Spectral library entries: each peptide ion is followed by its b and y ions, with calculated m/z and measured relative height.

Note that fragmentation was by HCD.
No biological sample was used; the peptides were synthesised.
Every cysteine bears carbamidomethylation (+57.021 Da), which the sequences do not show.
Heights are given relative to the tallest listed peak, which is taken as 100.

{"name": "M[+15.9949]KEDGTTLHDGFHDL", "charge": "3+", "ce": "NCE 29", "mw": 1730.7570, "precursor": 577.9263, "m_z": [132.102, 247.129, 276.138, 420.685, 477.227, 515.237, 572.751, 588.278, 601.261, 606.786, 664.299, 674.796, 703.305, 728.821, 779.324, 792.868, 840.363, 892.408], "RelativeIntensity": [82, 55, 44, 100, 86, 23, 26, 49, 25, 30, 49, 86, 85, 93, 25, 26, 88, 33], "annotation": ["y1", "y2", "b2", "y7++", "y8++", "b9++", "b10++", "y5", "b11++", "y11++", "y12++", "b12++", "y6", "y13++", "b7", "y14++", "y7", "b8"]}

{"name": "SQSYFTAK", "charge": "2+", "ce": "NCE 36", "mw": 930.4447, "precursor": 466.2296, "m_z": [147.113, 216.098, 218.150, 303.130, 315.168, 319.198, 466.266, 629.329, 716.361], "RelativeIntensity": [64, 71, 76, 7, 1, 100, 69, 22, 63], "annotation": ["y1", "b2", "y2", "b3", "y5++", "y3", "y4", "y5", "y6"]}

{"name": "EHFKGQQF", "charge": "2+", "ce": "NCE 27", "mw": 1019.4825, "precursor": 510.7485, "m_z": [166.086, 267.109, 294.145, 364.180, 414.177, 428.209, 446.227, 479.225, 542.272, 599.294, 607.320, 727.352, 754.388, 855.411], "RelativeIntensity": [23, 71, 19, 18, 15, 25, 45, 16, 4, 3, 27, 23, 100, 11], "annotation": ["y1", "b2", "y2", "b6++", "b3", "b7++", "y7++", "y4", "b4", "b5", "y5", "b6", "y6", "b7"]}

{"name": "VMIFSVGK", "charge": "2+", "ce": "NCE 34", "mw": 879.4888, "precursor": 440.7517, "m_z": [147.113, 204.134, 231.116, 269.155, 303.203, 344.200, 390.235, 537.303, 578.301, 650.387, 781.428], "RelativeIntensity": [15, 94, 61, 1, 56, 3, 81, 93, 1, 100, 33], "annotation": ["y1", "y2", "b2", "y5++", "y3", "b3", "y4", "y5", "b5", "y6", "y7"]}

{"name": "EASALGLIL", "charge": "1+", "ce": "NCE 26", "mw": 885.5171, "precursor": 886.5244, "m_z": [245.186, 359.156, 472.240, 528.376, 529.262, 642.346, 755.430], "RelativeIntensity": [11, 15, 24, 10, 51, 100, 39], "annotation": ["y2", "b4", "b5", "y5", "b6", "b7", "b8"]}

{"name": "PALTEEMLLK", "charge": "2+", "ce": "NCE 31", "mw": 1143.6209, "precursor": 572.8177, "m_z": [147.113, 169.097, 260.197, 282.181, 373.281, 383.229, 512.271, 633.364, 762.407, 863.454, 885.439, 976.538, 1047.575], "RelativeIntensity": [31, 100, 13, 31, 7, 7, 3, 9, 16, 45, 17, 59, 35], "annotation": ["y1", "b2", "y2", "b3", "y3", "b4", "b5", "y5", "y6", "y7", "b8", "y8", "y9"]}

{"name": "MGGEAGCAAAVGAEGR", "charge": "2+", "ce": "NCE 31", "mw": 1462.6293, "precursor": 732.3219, "m_z": [175.119, 189.069, 232.140, 246.091, 361.183, 375.133, 432.220, 446.170, 481.230, 489.242, 503.192, 545.259, 588.310, 638.291, 659.347, 663.223, 666.802, 730.384, 734.260, 801.421, 805.297, 876.334, 961.452, 975.402, 1018.473, 1089.511, 1218.553, 1275.575, 1332.596], "RelativeIntensity": [3, 9, 16, 16, 8, 18, 7, 9, 1, 66, 4, 1, 34, 1, 50, 3, 2, 58, 4, 60, 5, 5, 40, 2, 100, 57, 2, 4, 6], "annotation": ["y1", "b2", "y2", "b3", "y3", "b4", "y4", "b5", "y10++", "y5", "b6", "y12++", "y6", "y14++", "y7", "b7", "y15++", "y8", "b8", "y9", "b9", "b10", "y10", "b11", "y11", "y12", "y13", "y14", "y15"]}

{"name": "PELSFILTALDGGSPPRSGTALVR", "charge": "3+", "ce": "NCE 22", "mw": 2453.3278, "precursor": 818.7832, "m_z": [175.119, 227.103, 340.187, 427.219, 527.312, 570.828, 574.287, 599.339, 627.849, 685.363, 687.371, 741.905, 777.423, 800.455, 827.947, 884.489, 901.503, 941.031, 972.540, 1014.565, 1058.081, 1085.624, 1114.624, 1179.145, 1200.651], "RelativeIntensity": [4, 37, 31, 19, 14, 3, 22, 6, 41, 63, 35, 55, 46, 29, 100, 80, 10, 59, 10, 20, 25, 7, 32, 3, 4], "annotation": ["y1", "b2", "b3", "b4", "y10++", "y11++", "b5", "y12++", "y13++", "y14++", "b6", "y15++", "y16++", "b7", "y17++", "y18++", "b8", "y19++", "b9", "y20++", "y21++", "b10", "y22++", "y23++", "b11"]}

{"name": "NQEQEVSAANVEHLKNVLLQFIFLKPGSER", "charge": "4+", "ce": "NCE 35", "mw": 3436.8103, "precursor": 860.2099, "m_z": [175.119, 225.126, 243.109, 273.138, 304.162, 337.185, 372.151, 391.194, 393.727, 448.215, 467.261, 500.210, 523.803, 545.268, 597.338, 629.253, 661.367, 673.363, 713.753, 717.909, 728.321, 756.767, 774.451, 786.447, 789.790, 823.985, 851.483, 875.162, 881.007, 904.173, 922.492, 933.515, 937.196, 945.054, 980.210, 1001.596, 1022.896, 1046.599, 1059.053, 1070.125, 1134.647, 1184.181, 1193.668, 1241.203, 1276.721, 1312.240, 1321.726, 1355.756, 1405.290, 1434.810, 1547.894, 1761.006], "RelativeIntensity": [14, 1, 88, 2, 1, 5, 41, 1, 1, 4, 11, 8, 8, 100, 8, 9, 6, 36, 2, 5, 2, 2, 3, 26, 1, 1, 6, 6, 4, 19, 1, 43, 10, 5, 6, 4, 3, 23, 1, 7, 6, 2, 18, 3, 6, 2, 12, 6, 1, 7, 3, 1], "annotation": ["y1", "y6+++", "b2", "y5++", "y2", "y6++", "b3", "y3", "y7++", "y4", "y8++", "b4", "y9++", "y5", "y10++", "b5", "y11++", "y6", "y18+++", "y12++", "b6", "y19+++", "y13++", "y7", "y20+++", "y14++", "y22+++", "y23+++", "y15++", "y24+++", "b24+++", "y8", "y25+++", "y16++", "y26+++", "y17++", "y27+++", "y9", "b19++", "y18++", "y19++", "y20++", "y10", "y21++", "y22++", "y23++", "y11", "y24++", "y25++", "y12", "y13", "y15"]}

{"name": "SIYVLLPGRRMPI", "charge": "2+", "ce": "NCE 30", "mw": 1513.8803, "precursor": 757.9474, "m_z": [132.102, 201.123, 229.155, 364.187, 413.739, 463.255, 470.281, 516.296, 526.823, 576.339, 578.353, 643.874, 657.889, 689.423, 692.400, 714.431, 826.472, 939.556, 1052.640], "RelativeIntensity": [11, 35, 60, 100, 20, 71, 14, 11, 18, 34, 44, 32, 30, 10, 11, 12, 41, 12, 12], "annotation": ["y1", "b2", "y2", "b3", "y7++", "b4", "y8++", "y4", "y9++", "b5", "b10++", "b11++", "y11++", "b6", "b12++", "y12++", "y7", "y8", "y9"]}

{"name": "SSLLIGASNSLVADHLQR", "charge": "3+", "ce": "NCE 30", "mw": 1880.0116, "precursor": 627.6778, "m_z": [175.071, 175.119, 288.155, 303.178, 401.239, 416.262, 419.730, 476.272, 514.324, 519.788, 553.320, 576.810, 620.326, 655.844, 668.347, 684.355, 739.385, 740.897, 797.439, 838.453, 1038.569, 1367.703], "RelativeIntensity": [8, 13, 46, 8, 31, 3, 2, 2, 4, 4, 19, 5, 21, 17, 13, 100, 40, 54, 18, 29, 9, 3], "annotation": ["b2", "y1", "b3", "y2", "b4", "y3", "y7++", "y8++", "b5", "y9++", "y4", "y10++", "y11++", "y12++", "y5", "y13++", "y6", "y14++", "y15++", "y7", "y9", "y13"]}